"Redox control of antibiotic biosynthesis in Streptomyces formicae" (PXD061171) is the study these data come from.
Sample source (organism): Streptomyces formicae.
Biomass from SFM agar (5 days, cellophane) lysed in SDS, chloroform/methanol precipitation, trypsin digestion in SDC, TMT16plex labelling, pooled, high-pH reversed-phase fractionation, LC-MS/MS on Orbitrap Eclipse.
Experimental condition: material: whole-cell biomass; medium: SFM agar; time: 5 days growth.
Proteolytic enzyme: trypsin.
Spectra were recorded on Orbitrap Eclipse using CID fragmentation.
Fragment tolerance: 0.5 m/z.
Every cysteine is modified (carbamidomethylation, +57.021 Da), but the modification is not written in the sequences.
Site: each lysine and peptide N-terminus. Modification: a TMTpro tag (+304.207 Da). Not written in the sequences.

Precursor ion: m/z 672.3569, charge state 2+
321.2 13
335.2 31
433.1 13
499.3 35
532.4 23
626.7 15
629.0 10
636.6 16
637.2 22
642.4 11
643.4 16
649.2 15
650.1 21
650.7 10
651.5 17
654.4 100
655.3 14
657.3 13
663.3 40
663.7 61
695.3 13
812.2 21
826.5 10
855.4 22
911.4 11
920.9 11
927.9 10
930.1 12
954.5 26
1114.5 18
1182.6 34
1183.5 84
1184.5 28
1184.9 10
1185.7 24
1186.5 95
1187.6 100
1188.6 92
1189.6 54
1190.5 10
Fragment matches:
649.2: y5
812.2: y6 +Y
911.4: y7 +V
433.1: b2 +GA
532.4: b3 +V
695.3: b4 +Y
855.4: b5 +C
954.5: b6 +V
663.7: precursor-H2O^2
Leading candidate: GAVYCVSQR
Chance of being right: 99%
Runners-up: nothing close
Mods: only the fixed ones; Calculated monoisotopic mass: 1342.6988 Da; Mass error: +0.3 ppm; Bond coverage: 5 of 8; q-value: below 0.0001; Organism: Streptomyces formicae